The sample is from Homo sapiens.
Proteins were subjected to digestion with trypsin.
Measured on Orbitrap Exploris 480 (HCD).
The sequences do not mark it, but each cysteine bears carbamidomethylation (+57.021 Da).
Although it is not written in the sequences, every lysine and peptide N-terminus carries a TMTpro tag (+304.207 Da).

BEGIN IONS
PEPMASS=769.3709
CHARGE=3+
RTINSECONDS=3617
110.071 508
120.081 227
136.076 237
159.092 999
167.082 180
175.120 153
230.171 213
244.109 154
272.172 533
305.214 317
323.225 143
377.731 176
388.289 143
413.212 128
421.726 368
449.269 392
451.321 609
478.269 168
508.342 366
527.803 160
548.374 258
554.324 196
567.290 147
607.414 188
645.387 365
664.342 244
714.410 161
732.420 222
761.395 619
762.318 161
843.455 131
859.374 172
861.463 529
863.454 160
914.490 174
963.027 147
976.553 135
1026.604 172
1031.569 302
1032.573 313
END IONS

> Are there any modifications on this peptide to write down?
Yes (phosphorylation on S16).

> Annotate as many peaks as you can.
159.092: immonium W
761.395: y7-H3PO4
272.172: y2
861.463: b6
449.269: b2
645.387: b4
305.214: tag ion
1032.573: b8 isotope
1031.569: b8
664.342: y6-H3PO4
732.420: b5
859.374: y7
762.318: y6
714.410: b5-H2O
244.109: int GW
175.120: y1
567.290: y5-H3PO4
843.455: b6-H2O

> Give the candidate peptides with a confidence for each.
GSPVSEIGWETPPPES[+79.9663]PR
Conf.: very high, 99%

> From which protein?
Beta-1-syntrophin (SNTB1, Q13884), residues 204 to 221.

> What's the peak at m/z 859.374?
m/z 859.374 is due to y7, that is, the last 7 residues (PPPESPR), charge 1+.

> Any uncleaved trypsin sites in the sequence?
Missed sites: 0.